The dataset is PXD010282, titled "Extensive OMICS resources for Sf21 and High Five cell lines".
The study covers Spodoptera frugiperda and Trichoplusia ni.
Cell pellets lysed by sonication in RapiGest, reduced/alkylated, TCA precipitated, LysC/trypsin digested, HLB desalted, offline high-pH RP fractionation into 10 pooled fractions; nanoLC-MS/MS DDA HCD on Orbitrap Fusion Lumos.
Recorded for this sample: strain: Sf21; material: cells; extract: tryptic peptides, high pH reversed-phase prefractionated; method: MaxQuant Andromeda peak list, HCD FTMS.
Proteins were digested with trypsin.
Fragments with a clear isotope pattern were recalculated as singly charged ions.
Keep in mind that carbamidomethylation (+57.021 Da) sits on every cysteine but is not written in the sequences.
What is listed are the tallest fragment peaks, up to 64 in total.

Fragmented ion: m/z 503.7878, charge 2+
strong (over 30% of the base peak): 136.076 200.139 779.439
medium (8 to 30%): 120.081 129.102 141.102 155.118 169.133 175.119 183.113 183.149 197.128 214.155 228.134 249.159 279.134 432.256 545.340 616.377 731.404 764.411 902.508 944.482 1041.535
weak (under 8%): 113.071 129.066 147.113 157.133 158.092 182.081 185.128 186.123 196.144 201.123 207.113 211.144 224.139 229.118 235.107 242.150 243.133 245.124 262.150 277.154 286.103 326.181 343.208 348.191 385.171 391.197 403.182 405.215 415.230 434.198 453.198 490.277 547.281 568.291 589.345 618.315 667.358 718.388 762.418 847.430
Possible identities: {"NIYALGISR": "99%"}
Mods: none
Monoisotopic mass: 1005.5607 Da
Precursor mass error: +0.3 ppm
Intensity explained: 59%
Bonds covered: 6 of 8
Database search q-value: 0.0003
Precursor neutral mass: 1005.561 Da
Order taken from the database: N1-I2, G6-I7
Ion assignments: 175.12: y1; 262.15: y2; 432.26: y4; 545.34: y5; 616.38: y6; 779.44: y7; 228.13: b2; 391.20: b3; 158.09: y1-NH3; 245.12: y2-NH3; 415.23: y4-NH3; 762.42: y7-NH3; 200.14: a2; 157.13: internal-AL-CO; 183.11: internal-IS-H2O; 185.13: internal-AL; 201.12: internal-IS; 207.11: internal-YA-CO; 235.11: internal-YA; 242.15: internal-ALG; 249.16: internal-IY-CO; 277.15: internal-IY; 348.19: internal-IYA; 405.22: internal-YALG; 136.08: Imm-Y